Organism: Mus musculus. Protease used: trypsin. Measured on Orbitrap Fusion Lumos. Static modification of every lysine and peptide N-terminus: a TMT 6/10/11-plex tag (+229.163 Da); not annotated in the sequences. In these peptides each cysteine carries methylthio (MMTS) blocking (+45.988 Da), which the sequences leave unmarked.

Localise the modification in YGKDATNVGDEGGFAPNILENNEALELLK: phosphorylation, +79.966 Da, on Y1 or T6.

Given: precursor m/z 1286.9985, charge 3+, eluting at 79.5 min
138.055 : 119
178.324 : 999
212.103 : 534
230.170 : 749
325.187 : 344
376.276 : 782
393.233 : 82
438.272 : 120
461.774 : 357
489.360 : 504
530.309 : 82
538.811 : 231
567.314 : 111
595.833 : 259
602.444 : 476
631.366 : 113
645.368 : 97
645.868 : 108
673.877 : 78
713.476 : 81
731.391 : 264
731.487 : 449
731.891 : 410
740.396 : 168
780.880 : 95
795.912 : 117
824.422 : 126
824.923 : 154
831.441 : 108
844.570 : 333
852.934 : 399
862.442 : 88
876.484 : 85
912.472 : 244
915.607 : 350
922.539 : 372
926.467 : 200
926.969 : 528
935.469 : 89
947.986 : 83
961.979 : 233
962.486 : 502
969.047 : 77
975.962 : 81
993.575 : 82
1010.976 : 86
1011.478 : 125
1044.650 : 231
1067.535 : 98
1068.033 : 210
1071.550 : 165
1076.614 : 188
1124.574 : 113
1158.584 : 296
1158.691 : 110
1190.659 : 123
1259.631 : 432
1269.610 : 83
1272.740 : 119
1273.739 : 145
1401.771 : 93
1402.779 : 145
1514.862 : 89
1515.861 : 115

With the modification on T6 there is a fit to b1 at 393.233, b4++ at 461.774 and b4 at 922.539; with it on Y1 there is not. The modification is assigned to T6: YGKDAT[Phospho]NVGDEGGFAPNILENNEALELLK.

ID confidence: near certain, 99%
Annotation:
int(PN)	212.103
tag ion	230.170
int(PNI)	325.187
y1	376.276
b1	393.233
int(PNIL)	438.272
b4++	461.774
y2	489.360
int(GKD)	530.309
b6-H3PO4++	538.811
int(PNILE)	567.314
b7-H3PO4++	595.833
y3	602.444
b8-H3PO4++	645.368
b8-H3PO4++ isotope	645.868
b9-H3PO4++	673.877
y4-H2O	713.476
b10-H3PO4++	731.391
y4	731.487
b10-H3PO4++ isotope	731.891
b11-H3PO4++	795.912
b12-H3PO4++	824.422
b12-H3PO4++ isotope	824.923
y5	844.570
b13-H3PO4++	852.934
y6	915.607
b4	922.539
b14-H3PO4++	926.467
b15-H3PO4++	961.979
b15-H3PO4++ isotope	962.486
b5	993.575
b15++	1010.976
b15++ isotope	1011.478
y7	1044.650
b17-H3PO4++	1067.535
b17-H3PO4++ isotope	1068.033
b6-H3PO4	1076.614
y8	1158.691
b7-H3PO4	1190.659
y9	1272.740
y9 isotope	1273.739
y10	1401.771
y10 isotope	1402.779
y11	1514.862
y11 isotope	1515.861